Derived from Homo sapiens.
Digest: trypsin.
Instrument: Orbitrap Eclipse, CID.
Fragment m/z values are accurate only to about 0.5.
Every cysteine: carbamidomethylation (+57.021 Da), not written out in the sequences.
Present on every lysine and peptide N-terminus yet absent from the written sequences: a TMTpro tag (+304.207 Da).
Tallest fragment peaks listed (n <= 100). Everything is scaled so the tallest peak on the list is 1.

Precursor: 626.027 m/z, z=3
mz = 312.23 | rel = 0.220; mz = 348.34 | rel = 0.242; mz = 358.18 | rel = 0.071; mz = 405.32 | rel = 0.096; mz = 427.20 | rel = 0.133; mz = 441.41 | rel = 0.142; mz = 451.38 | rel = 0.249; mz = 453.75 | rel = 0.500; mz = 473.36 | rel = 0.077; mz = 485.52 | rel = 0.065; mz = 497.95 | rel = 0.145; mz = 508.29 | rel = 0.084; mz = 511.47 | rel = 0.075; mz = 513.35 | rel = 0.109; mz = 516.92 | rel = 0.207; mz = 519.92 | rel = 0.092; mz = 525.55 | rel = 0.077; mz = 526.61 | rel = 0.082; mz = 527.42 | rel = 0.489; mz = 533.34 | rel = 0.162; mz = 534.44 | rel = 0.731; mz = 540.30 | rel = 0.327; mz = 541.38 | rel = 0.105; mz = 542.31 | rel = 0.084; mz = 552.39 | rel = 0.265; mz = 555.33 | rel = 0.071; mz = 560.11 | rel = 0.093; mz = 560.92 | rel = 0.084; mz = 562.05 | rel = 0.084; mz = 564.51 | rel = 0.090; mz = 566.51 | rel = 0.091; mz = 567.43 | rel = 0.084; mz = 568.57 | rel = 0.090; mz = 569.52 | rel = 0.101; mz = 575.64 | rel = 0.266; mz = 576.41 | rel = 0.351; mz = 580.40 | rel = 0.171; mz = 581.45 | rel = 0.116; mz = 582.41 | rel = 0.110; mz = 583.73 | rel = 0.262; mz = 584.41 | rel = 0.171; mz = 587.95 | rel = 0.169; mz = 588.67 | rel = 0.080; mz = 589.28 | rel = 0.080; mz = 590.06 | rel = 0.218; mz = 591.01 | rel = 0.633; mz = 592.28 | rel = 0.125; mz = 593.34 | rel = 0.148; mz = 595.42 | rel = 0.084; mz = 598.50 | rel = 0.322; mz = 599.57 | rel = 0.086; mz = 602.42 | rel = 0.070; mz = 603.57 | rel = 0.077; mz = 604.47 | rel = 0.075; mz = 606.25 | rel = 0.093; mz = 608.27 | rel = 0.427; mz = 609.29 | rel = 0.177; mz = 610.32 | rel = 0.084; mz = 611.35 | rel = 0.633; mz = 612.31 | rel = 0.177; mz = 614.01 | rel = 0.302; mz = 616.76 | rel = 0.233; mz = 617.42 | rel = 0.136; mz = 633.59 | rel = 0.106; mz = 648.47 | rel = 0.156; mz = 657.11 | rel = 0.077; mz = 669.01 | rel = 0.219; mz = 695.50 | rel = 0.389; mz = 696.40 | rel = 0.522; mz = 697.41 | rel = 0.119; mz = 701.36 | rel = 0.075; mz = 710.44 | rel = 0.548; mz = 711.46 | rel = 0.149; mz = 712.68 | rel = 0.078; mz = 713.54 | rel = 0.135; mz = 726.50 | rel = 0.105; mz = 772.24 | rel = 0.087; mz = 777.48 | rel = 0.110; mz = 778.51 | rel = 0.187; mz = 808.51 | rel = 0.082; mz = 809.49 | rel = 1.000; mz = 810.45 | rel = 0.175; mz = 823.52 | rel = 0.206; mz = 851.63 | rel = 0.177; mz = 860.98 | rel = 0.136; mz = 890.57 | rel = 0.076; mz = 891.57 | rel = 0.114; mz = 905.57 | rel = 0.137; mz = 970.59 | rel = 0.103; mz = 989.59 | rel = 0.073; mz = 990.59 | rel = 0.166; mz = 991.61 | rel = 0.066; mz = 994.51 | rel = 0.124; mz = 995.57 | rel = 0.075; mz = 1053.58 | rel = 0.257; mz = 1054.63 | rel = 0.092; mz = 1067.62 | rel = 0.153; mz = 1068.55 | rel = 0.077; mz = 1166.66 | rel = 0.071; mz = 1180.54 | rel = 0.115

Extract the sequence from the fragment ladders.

With a charge of 3+, the precursor at m/z 626.027 amounts to 1875.059 Da as a neutral molecule.

We read the y series from the C-terminus, starting from water plus a proton (19.018):
y2 312.23: +293.21 = a gap that may be H + R (this step gives no order)
y3 427.20: +114.97 = D
y4 540.30: +113.10 = L/I
y5 611.35: +71.05 = A
y6 710.44: +99.09 = V
y7 823.52: +113.08 = L/I
y8 970.59: +147.07 = F
y9 1067.62: +97.03 = P
Mass difference, last y ion to MH+: 808.45 = a stretch of undetermined residues

b ions: N-terminus first, starting mass one proton (1.007):
b? 696.40: +695.39 = a stretch of undetermined residues
b? 809.49: +113.09 = L/I
b? 1053.58: +244.09 = a gap that may be D + E, or F + P, or L/I + M, or M(+15.99) + P (this step gives no order)
b? 1166.66: +113.08 = L/I

What the steps support is [gap 695.39]LPFLVALD[gap 293.21]; they leave the rest open. I and L are not distinguished.

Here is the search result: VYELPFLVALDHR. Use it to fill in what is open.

- [TMTpro]-VYE: calculated 695.381, observed 695.39
- HR: calculated 293.160, observed 293.21
Its calculated mass is 1875.058 Da, and the precursor gives 1875.059.

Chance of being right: 99%
Fragment annotation:
809.49 b4
534.44 y9 2+
591.01 y10 2+
611.35 y5
710.44 y6
696.40 b3
453.75 b5 2+
527.42 b6 2+
540.30 y4
1053.58 b6
312.23 y2
669.01 b9 2+
823.52 y7
851.63 b12 2+
612.31 y5 isotope
810.45 b4 isotope
1067.62 y9
711.46 y6 isotope
593.34 y5-H2O
427.20 y3
697.41 b3 isotope
633.59 b8 2+
541.38 y4 isotope
970.59 y8
1054.63 b6 isotope
1068.55 y9 isotope
1166.66 b7